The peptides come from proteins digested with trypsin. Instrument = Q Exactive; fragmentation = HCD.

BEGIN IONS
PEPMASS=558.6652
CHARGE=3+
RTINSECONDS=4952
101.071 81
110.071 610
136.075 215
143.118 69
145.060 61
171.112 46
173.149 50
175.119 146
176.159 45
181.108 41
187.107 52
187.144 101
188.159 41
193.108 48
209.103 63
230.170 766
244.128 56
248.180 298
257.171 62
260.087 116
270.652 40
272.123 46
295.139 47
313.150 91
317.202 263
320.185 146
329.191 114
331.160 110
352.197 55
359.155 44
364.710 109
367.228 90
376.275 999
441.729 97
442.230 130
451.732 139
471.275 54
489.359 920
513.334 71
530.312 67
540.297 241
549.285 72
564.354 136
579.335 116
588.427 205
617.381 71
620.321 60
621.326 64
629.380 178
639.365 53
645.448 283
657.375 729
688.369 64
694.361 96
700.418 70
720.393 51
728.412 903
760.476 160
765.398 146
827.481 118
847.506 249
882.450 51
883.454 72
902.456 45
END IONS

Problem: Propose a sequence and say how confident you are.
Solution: (tmt)-SPGSVAVSN(deam)GVIK(tmt) - 99%

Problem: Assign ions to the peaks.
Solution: 376.275: y1, 489.359: y2, 588.427: y3, 645.448: y4, 760.476: y5, 847.506: y6, 317.202: b1, 471.275: b3, 657.375: b5, 728.412: b6, 827.481: b7, 540.297: b4-H2O, 639.365: b5-H2O, 629.380: a5, 700.418: a6, 143.118: VA-CO internal, 145.060: GS internal, 171.112: VA internal, 187.107: SV internal, 244.128: GSV internal, 260.087: SN(deam)G internal, 272.123: N(deam)GV internal, 359.155: VSN(deam)G internal, 230.170: intact tag

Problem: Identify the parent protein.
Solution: SEC23-interacting protein (Sec23ip, Q6NZC7), residues 600 to 612.